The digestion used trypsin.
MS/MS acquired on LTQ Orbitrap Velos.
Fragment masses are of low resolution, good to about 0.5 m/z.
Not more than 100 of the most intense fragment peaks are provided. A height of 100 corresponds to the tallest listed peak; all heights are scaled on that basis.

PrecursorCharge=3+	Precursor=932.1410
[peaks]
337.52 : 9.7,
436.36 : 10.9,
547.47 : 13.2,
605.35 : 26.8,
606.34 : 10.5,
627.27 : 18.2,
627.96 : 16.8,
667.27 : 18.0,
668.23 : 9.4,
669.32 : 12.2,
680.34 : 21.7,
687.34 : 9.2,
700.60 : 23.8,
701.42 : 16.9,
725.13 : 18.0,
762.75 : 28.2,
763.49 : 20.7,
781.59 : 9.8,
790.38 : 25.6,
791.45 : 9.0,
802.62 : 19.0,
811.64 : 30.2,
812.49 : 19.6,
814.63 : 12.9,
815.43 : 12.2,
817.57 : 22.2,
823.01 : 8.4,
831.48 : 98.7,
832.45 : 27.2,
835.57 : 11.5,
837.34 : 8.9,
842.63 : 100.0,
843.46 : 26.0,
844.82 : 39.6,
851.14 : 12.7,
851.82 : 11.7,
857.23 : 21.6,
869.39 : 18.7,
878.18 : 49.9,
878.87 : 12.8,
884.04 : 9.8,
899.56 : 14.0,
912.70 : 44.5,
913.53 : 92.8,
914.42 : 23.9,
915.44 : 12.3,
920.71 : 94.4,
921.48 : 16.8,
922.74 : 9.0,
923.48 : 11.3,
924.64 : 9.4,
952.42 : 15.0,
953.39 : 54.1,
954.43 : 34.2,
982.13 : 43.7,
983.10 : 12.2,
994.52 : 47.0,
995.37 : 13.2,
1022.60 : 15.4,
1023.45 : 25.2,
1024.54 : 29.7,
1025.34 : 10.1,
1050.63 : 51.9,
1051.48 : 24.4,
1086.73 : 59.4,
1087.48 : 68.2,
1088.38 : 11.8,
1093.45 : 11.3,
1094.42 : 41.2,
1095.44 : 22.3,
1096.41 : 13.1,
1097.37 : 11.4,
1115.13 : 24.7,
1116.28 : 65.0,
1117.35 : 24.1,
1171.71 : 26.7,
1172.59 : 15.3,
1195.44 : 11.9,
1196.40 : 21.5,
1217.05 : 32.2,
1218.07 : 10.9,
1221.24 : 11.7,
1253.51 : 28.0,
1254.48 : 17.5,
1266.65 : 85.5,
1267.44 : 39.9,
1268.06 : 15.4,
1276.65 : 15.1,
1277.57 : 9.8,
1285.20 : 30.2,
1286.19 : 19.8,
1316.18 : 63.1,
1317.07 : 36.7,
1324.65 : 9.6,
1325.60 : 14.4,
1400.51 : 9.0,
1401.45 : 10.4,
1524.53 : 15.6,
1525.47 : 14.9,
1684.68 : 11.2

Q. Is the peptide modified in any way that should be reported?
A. Modifications to report: none.

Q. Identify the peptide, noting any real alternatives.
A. QPQVLEHHAAPSVFHYYGQPYVVK [high, 99%]

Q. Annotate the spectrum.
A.
y5: 605.35
y5 isotope: 606.34
y20+++: 781.59
y7: 790.38
y7 isotope: 791.45
y14++: 842.63
y15++: 878.18
y16++: 913.53
b8-NH3: 952.42
y8: 953.39
y8 isotope: 954.43
y17++: 982.13
b9-H2O or b18-H2O++: 1022.60
y18++: 1050.63
b19-H2O++: 1086.73
y19++: 1115.13
y9: 1116.28
y9 isotope: 1117.35
y20++: 1171.71
y21++: 1221.24
y10: 1253.51
y10 isotope: 1254.48
y22++: 1285.20
b23++ or y23-H2O++: 1324.65
y11: 1400.51

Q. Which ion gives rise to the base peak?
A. Assignment for m/z 842.63: y14++, i.e. the last 14 residues (PSVFHYYGQPYVVK), charge 2+.

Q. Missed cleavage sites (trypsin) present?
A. It has none.